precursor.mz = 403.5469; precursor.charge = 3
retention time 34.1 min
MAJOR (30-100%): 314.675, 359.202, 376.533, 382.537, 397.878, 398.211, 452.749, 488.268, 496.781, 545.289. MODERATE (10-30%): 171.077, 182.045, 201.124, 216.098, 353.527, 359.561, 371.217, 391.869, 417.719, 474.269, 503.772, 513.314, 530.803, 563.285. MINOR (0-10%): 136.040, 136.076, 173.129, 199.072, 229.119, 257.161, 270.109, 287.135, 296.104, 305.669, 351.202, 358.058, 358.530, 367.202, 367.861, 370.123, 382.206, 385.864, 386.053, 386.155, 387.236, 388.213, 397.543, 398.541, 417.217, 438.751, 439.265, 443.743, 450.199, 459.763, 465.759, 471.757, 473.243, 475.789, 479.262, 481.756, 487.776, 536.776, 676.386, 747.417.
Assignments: 229.12 b2+ +DI, 513.31 b4+ +RK, 257.16 b4++, 314.68 b5++ +D, 371.22 b6++ +L, 452.75 b7++ +Y, 488.27 b8++ +A, 545.29 b9++ +N, 216.10 y2-H2O+, 287.14 y3-H2O+, 450.20 y4-H2O+, 563.29 y5-H2O+, 481.76 y8-H2O++, 305.67 b5-H2O++, 443.74 b7-H2O++, 479.26 b8-H2O++, 536.78 b9-NH3++, 201.12 a2+, 397.54 p-H2O+++, 136.08 imm. Y
Assignment: DIRKDLYANT
Estimated confidence: confident, 99%
Formula: C52H85N15O18; Precursor mass error: -0.7 ppm; Explained intensity: 35%; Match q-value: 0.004; Observed mass: 1207.619 Da; Residues whose order the peaks leave open: D1-I2, R3-K4

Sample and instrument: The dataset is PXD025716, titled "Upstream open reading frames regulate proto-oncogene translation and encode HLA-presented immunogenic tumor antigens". Biological source: Homo sapiens. Data were acquired on peptides that had not been treated with a protease. Tandem mass spectra were obtained by CID.